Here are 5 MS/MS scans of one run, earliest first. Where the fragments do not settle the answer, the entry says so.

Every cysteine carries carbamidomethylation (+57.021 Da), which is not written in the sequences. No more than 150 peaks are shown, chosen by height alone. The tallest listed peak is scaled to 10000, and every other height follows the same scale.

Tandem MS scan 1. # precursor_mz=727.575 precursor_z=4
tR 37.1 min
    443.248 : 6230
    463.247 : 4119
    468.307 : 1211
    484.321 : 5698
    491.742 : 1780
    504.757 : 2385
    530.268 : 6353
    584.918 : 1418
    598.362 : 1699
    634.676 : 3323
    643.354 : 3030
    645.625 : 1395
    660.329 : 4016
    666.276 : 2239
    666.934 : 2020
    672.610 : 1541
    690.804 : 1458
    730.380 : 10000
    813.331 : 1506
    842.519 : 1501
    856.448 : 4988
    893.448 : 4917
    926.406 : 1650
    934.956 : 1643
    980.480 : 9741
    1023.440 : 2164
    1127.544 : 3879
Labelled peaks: y5 at 530.268 | y6 at 643.354 | y7 at 730.380 | y8 at 893.448 | y9 at 980.480 | y10 at 1127.544 | b14-H2O 2+ at 813.331
Proposed peptides:
- LNLS(ph)HSETNVHDESHFSYSLSPGNR, probability 0.35
- LNLSHS(ph)ETNVHDESHFSYSLSPGNR, probability 0.25
- LNLSHSET(ph)NVHDESHFSYSLSPGNR, probability 0.15
- LNLSHSETNVHDES(ph)HFSYSLSPGNR, probability 0.10
Too few site-determining ions to place the modification firmly.
Measured neutral mass: 2906.271 Da

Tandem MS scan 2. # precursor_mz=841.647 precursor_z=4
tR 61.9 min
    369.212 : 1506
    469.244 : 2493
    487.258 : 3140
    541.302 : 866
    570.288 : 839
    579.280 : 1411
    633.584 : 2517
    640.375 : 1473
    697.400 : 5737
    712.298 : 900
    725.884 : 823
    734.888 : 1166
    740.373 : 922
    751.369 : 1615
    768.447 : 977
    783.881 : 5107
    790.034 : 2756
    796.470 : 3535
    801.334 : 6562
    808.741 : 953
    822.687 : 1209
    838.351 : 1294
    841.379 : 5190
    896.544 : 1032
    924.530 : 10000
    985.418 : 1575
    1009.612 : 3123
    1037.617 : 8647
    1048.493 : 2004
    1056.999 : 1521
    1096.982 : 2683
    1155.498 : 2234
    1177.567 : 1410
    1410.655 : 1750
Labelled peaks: y5 at 487.258 | b6 at 640.375 | b7 at 697.400 | b8 at 796.470 | b9 at 924.530 | b10 at 1037.617 | y5-H2O at 469.244 | y8-H3PO4 at 838.351 | y9-H3PO4 at 985.418 | y14-H3PO4 at 1410.655 | a10 at 1009.612
Proposed peptides:
- RVVLGDGVQLPPGDYSTTPGGTLFS(ph)TT(ph)PGGTR, probability 0.40
- RVVLGDGVQLPPGDYSTTPGGTLFST(ph)T(ph)PGGTR, probability 0.20
- RVVLGDGVQLPPGDYSTTPGGTLFS(ph)T(ph)TPGGTR, probability 0.10
- RVVLGDGVQLPPGDYSTTPGGTLFSTT(ph)PGGT(ph)R, probability 0.05
Too few site-determining ions to place the modification firmly.
Measured neutral mass: 3362.559 Da

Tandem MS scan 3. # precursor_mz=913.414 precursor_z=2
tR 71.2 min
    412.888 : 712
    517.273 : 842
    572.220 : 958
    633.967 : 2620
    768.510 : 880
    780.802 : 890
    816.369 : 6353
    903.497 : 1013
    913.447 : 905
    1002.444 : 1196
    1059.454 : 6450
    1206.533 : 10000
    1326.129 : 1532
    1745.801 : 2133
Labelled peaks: y6 at 816.369 | y8 at 1002.444 | y9 at 1059.454 | y10 at 1206.533
Proposed peptides:
- SAFSNLFGGEPLSY(ph)TR, probability 0.75
- SAFSNLFGGEPLS(ph)YTR, probability 0.05
Too few site-determining ions to place the modification firmly.
Measured neutral mass: 1824.813 Da

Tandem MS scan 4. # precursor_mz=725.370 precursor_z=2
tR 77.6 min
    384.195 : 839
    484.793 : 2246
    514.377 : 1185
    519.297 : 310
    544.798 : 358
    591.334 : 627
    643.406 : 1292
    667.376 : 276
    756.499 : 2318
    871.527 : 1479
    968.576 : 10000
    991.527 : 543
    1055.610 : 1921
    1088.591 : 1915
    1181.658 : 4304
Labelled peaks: y4 at 514.377 | y6 at 756.499 | y7 at 871.527 | y8 at 968.576 | y8 2+ at 484.793 | y9 at 1055.610 | y11-H3PO4 at 1181.658 | y11-H3PO4 2+ at 591.334
Proposed peptides:
- GLGS(ph)SPDLELLLR, probability 0.85
- GLGSS(ph)PDLELLLR, probability 0.10
Too few site-determining ions to place the modification firmly.
Molecular formula: C60H105N16O23P
Calculated monoisotopic mass: 1448.7276 Da
Backbone bonds with an ion: 5 of 12
Measured neutral mass: 1448.725 Da

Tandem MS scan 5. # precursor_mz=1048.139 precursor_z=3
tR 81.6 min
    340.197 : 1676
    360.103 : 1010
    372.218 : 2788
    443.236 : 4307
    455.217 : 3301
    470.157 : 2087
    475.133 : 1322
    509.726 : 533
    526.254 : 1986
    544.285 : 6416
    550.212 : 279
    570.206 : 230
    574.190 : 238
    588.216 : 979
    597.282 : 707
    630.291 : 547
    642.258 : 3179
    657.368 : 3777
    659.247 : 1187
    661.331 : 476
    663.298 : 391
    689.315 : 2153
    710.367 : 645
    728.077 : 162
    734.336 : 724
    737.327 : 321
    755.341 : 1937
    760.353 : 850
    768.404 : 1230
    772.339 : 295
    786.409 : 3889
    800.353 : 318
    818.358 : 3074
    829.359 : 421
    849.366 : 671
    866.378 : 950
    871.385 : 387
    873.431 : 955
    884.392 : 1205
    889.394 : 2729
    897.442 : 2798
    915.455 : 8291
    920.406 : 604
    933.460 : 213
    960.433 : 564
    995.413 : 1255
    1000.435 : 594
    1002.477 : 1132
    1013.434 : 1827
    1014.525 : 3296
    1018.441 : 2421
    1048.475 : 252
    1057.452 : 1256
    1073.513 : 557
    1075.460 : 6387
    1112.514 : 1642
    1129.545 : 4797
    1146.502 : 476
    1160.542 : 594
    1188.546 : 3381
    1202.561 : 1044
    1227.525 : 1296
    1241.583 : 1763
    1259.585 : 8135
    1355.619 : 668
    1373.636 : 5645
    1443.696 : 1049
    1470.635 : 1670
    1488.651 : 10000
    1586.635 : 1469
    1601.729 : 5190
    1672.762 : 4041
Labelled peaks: y5 at 642.258 | y6 at 755.341 | y7 at 884.392 | y8 at 1013.434 | y9 at 1112.514 | y10 at 1227.525 | y13 at 1586.635 | b7 at 710.367 | b8 at 873.431 | b9 at 1002.477 | b10 at 1073.513 | b11 at 1202.561 | b12 at 1259.585 | b14 at 1443.696 | y4-H3PO4 at 443.236 | y5-H3PO4 at 544.285 | y6-H3PO4 at 657.368 | y6-H2O at 737.327 | y7-H3PO4 at 786.409 | y7-H2O at 866.378 | y8-H3PO4 at 915.455 | y8-H2O at 995.413 | y9-H3PO4 at 1014.525 | y10-H3PO4 at 1129.545 | y12-H3PO4 at 1373.636 | y13-H3PO4 at 1488.651 | y14-H3PO4 at 1601.729 | y15-H3PO4 at 1672.762 | y26-H2O 2+ at 1470.635 | b12-H2O at 1241.583 | DDE internal at 360.103 | PELD internal at 455.217 | DDED internal at 475.133 | PELDA internal at 526.254 | PELDAY internal at 689.315
Proposed peptides:
- AIPELDAYEAEGLALDDEDVEELTAS(ph)QR, probability 0.95
Molecular formula: C130H205N32O56P
Calculated monoisotopic mass: 3141.3915 Da
Backbone bonds with an ion: 14 of 27
Measured neutral mass: 3141.395 Da

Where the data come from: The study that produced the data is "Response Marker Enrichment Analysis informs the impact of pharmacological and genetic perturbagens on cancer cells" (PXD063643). Organism(s): Homo sapiens. Experimental condition: strain: MV4-11; material: acute myeloid leukaemia cell line cells; health: acute myeloid leukaemia; treatment: cytarabine; dose: 2 µM; time: 6 h; extract: phosphopeptide enrichment (TiO2). The sample was digested using trypsin. The measurements were made on Q Exactive.